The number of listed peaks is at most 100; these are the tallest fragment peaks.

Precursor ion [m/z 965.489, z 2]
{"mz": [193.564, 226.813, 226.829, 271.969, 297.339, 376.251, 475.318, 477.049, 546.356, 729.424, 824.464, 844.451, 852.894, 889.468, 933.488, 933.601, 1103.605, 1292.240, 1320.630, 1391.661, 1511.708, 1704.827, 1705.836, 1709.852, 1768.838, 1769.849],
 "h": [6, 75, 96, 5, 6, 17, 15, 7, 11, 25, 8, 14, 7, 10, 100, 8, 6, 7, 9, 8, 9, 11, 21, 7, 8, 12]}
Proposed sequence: [+304.2071]-AVAFMM[+15.9949]DDALLAGER
Confidence: good
Other possibilities: [+304.2071]-AVAFM[+15.9949]MDDALLAGER - speculative
Modifications: a TMTpro tag on the N-terminus and oxidation on M6
Monoisotopic mass: 1928.9661 Da
Intensity explained: 41%
Bonds covered: 6 of 14
Stretches of unproven order: F4-M5, M6-D7, A9-R15
Peak assignments (best match): 933.49 precursor-CH4SO++; 729.42 y7; 376.25 b1; 475.32 b2; 844.45 y8; 546.36 b3; 1320.63 y12-CH4SO; 824.46 b5; 1391.66 y13-CH4SO

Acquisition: Peptides were generated by digestion with trypsin. The instrument in this experiment was Orbitrap Fusion Lumos.